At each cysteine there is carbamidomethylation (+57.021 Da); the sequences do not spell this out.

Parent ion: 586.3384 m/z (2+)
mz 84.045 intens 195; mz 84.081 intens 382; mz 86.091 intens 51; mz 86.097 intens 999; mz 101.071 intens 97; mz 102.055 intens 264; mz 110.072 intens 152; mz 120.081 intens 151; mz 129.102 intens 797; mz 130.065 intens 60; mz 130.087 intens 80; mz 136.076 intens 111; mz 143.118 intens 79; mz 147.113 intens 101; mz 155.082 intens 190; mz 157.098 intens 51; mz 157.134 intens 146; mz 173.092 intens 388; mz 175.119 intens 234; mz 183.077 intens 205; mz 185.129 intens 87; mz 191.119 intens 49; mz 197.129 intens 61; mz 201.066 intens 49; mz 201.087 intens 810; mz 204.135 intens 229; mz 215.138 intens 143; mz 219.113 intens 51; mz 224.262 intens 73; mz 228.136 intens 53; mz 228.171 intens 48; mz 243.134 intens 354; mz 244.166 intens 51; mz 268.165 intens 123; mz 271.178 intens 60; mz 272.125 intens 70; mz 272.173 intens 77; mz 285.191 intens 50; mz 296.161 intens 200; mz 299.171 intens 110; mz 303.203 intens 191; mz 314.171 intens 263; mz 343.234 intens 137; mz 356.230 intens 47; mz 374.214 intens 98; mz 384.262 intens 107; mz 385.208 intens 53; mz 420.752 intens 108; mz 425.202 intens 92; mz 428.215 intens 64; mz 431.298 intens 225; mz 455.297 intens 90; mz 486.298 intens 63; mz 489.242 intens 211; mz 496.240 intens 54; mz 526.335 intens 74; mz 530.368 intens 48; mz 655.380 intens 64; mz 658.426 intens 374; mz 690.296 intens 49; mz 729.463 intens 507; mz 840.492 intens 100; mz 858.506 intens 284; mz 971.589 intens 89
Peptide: EALEAAGVKVGK
Certainty: 0.99
Other candidates: none
PTMs: none; Formula: C51H90N14O17; Theoretical neutral mass: 1170.6608 Da; Backbone bonds with an ion: 9 of 11; Taxon: Streptomyces peucetius; Observed mass: 1170.662 Da; Order not shown by the fragments: E1-A2, A6-G7
Peak annotations:
* 86.097 = Imm-L/I
* 201.087 = b2
* 129.102 = y1-18
* 729.463 = y8
* 173.092 = a2
* 84.081 = Imm-K-17
* 658.426 = y7
* 243.134 = int. LE
* 858.506 = y9
* 102.055 = a1
* 314.171 = b3
* 204.135 = y2
* 431.298 = y4
* 183.077 = b2-18
* 296.161 = b3-18
* 84.045 = Imm-E-18
* 303.203 = y3
* 157.134 = int. AL-28
* 215.138 = int. LE-28
* 299.171 = int. AAGV
* 420.752 = y9-18(2+)
* 384.262 = int. GVKV
* 147.113 = y1
* 840.492 = y9-18
* 425.202 = b4-18
* 971.589 = y10
* 185.129 = int. AL
* 130.087 = y1-17
* 272.125 = int. EAA
* 486.298 = y10(2+)
* 496.240 = b5-18
* 385.208 = int. ALEA
* 228.136 = int. AGV
* 157.098 = int. GV
* 285.191 = y3-18
* 228.171 = int. VK
* 530.368 = y5
* 356.230 = int. AGVK

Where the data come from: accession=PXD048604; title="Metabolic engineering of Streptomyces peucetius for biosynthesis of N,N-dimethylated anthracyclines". Sample organism: Streptomyces peucetius subsp. caesius. Peptides were produced with trypsin as the protease. Spectra were recorded on Q Exactive HF using HCD fragmentation.